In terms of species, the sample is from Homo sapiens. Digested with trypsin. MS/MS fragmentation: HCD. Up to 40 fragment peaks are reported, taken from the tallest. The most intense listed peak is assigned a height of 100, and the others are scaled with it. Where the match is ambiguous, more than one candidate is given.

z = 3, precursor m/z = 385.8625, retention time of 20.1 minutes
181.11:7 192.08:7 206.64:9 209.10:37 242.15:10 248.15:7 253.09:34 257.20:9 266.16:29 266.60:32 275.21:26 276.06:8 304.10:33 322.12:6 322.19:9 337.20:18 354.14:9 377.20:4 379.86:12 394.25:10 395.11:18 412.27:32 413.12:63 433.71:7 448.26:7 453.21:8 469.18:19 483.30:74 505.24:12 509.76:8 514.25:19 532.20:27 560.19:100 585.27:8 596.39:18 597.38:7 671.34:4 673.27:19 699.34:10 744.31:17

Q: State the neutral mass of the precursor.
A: 1154.566 Da, where the mass equals 3 times (m/z − 1.00728).

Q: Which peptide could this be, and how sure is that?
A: HN(deam)C(cam)FLAHKK (prob. 0.99)

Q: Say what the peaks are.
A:
internal-AH-CO	181.11
y3 2+	206.64
internal-AH	209.10
y4 2+	242.15
b2	253.09
y2-H2O	257.20
internal-HK	266.16
y2	275.21
internal-N(deam)C(cam)	276.06
internal-LAH	322.19
internal-AHK	337.20
p-H2O 3+	379.86
y3-H2O	394.25
b3-H2O	395.11
y3	412.27
b3	413.12
y4	483.30
b8 2+	505.24
y8 2+	509.76
a4	532.20
b4	560.19
y5	596.39
b5	673.27
b6	744.31

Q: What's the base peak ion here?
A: The ion at m/z 560.19 is b4, corresponding to the first 4 residues (HNCF), charge 1+.

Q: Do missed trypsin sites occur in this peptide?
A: 1: after K8.

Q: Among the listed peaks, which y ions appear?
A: y2, y3, y4, y5 and y8.

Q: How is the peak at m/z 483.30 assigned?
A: What appears at m/z 483.30 is y4, namely the last 4 residues (AHKK), charge 1+.